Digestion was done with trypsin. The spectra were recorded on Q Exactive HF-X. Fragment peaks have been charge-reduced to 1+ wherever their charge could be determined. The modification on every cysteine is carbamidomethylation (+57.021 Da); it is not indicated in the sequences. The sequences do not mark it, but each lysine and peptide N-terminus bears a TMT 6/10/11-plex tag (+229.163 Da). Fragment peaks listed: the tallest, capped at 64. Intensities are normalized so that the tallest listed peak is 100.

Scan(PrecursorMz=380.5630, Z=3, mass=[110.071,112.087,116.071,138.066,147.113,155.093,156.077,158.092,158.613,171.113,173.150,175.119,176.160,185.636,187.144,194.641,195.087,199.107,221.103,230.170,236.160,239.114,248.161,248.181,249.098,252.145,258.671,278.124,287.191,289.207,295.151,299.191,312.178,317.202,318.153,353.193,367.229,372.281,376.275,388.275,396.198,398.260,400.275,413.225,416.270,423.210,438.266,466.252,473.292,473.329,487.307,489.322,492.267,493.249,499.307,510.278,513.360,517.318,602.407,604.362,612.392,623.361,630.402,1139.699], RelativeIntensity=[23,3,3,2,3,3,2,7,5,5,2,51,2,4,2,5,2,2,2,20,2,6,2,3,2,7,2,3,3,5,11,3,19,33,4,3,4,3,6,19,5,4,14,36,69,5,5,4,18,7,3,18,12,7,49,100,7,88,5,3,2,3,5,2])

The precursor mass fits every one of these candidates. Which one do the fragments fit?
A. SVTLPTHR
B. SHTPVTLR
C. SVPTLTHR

Which one? A, SVTLPTHR.

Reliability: high, 99%
Annotation:
- imm(H), 110.071
- imm(R-NH3), 112.087
- y(1)-NH3+, 158.092
- int PT-CO, 171.113
- y(1)+, 175.119
- int PT, 199.107
- int TH-H2O, 221.103
- intact tag, 230.170
- int TH, 239.114
- a(1)+, 289.207
- y(2)-NH3+, 295.151
- y(2)+, 312.178
- b(1)+, 317.202
- a(2)+, 388.275
- y(3)-NH3+, 396.198
- b(2)-H2O+, 398.260
- y(3)+, 413.225
- b(2)+, 416.270
- a(3)+, 489.322
- y(4)-H2O+, 492.267
- y(4)-NH3+, 493.249
- b(3)-H2O+, 499.307
- y(4)+, 510.278
- b(3)+, 517.318
- a(4)+, 602.407
- b(4)-H2O+, 612.392
- y(5)+, 623.361
- b(4)+, 630.402